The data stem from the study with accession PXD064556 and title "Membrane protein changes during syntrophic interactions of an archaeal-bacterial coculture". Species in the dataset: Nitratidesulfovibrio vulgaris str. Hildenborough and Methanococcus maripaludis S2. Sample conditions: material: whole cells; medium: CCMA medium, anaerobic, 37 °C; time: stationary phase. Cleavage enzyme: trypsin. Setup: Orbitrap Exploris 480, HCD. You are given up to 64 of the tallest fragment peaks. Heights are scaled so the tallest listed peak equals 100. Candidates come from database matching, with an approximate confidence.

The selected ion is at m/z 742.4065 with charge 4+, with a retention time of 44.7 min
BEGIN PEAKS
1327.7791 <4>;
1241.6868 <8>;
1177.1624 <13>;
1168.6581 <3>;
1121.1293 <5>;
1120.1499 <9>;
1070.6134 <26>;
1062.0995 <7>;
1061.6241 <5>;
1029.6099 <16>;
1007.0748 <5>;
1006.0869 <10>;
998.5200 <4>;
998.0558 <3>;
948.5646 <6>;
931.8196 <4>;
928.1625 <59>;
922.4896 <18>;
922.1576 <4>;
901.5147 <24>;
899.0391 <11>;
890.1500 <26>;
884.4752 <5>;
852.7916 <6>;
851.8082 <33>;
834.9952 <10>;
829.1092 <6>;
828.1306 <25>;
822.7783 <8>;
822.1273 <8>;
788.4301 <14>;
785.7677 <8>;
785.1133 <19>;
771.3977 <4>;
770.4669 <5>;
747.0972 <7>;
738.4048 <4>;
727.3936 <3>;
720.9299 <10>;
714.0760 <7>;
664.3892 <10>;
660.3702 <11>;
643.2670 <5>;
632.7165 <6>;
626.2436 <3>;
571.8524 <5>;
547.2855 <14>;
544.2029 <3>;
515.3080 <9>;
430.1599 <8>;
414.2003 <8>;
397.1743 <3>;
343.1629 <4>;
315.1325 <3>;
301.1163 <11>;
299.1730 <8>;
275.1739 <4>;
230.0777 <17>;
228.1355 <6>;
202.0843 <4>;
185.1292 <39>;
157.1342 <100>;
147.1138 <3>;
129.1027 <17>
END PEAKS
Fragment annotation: 157.1342 (a_2); 928.1625 (y_26(3+)); 185.1292 (b_2); 851.8082 (y_24(3+)); 890.1500 (y_25(3+)); 1070.6134 (y_20(2+)); 828.1306 (y_23(3+)); 901.5147 (y_9); 785.1133 (y_22(3+)); 129.1027 (y_1-18); 230.0777 (int. ND); 1029.6099 (y_10); 788.4301 (y_8); 547.2855 (y_6); 1177.1624 (y_22(2+)); 660.3702 (y_7); 899.0391 (y_17(2+)); 301.1163 (int. NDA); 834.9952 (y_16(2+)); 720.9299 (y_14(2+)); 664.3892 (y_13(2+)); 1006.0869 (y_19(2+)); 1120.1499 (y_21(2+)); 515.3080 (y_10(2+)); 430.1599 (int. NDAE); 299.1730 (b_3); 1241.6868 (y_23(2+)); 414.2003 (b_4); 714.0760 (y_20(3+)); 747.0972 (y_21(3+)); 1062.0995 (y_20-17(2+)); 948.5646 (y_18(2+)); 632.7165 (y_18(3+)); 228.1355 (int. LN); 770.4669 (y_15(2+)); 571.8524 (y_11(2+)); 1327.7791 (y_13); 343.1629 (int. LND); 202.0843 (int. ND-28); 771.3977 (y_8-17); 275.1739 (y_3); 397.1743 (b_4-17); 147.1138 (y_1); 1168.6581 (y_22-17(2+)); 315.1325 (int. AEN)
Likeliest peptide: ALNDAENVEDVKEVLNAIKLQIGSQGAK
Estimated confidence: confident, 99%
Precursor mass error: +8.4 ppm
Share of listed intensity explained: 86%
Bond coverage: 22 of 27
Protein's organism: Methanococcus maripaludis
Observed mass: 2965.597 Da
Stretches of unproven order: A1-L2, N16-A17, G23-Q25, G26-A27